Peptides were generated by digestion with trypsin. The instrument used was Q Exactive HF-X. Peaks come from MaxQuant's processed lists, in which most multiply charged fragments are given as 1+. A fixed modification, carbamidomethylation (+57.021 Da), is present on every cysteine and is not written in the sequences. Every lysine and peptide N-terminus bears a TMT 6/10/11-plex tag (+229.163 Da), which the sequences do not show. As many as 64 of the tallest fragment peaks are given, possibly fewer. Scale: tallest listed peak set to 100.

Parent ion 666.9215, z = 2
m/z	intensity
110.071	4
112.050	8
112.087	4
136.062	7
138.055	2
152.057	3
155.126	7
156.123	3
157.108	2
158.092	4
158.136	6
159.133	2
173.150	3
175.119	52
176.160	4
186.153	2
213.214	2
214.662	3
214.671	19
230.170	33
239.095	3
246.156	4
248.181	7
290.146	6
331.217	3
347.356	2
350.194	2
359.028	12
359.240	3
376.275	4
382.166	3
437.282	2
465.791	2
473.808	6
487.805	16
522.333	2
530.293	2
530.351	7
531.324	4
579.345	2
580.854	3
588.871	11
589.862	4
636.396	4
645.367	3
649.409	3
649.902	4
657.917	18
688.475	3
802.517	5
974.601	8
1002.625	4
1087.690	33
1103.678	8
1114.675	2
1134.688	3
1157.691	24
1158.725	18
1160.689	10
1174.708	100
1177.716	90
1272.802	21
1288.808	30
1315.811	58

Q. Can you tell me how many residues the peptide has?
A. Residues: 8.

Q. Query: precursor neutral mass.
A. M = (m/z − 1.00728) × 2 = 1331.828 Da.

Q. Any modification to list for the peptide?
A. No modification to report.

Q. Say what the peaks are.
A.
175.119,y1
246.156,y2
359.240,y3
531.324,y5
645.367,y6
1002.625,y7
331.217,b1
688.475,b2
802.517,b3
437.282,b4^2+
974.601,b5
487.805,b5^2+
1087.690,b6
1158.725,b7
157.108,y1-H2O
158.092,y1-NH3
657.917,p-H2O^2+
112.087,Imm-R-NH3
230.170,whole tag

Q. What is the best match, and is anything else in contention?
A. TKNATLAR (0.99)

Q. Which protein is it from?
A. Envoplakin (EVPL, Q92817), residues 1164 to 1171.

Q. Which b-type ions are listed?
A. b1, b2, b3, b4, b5, b6 and b7.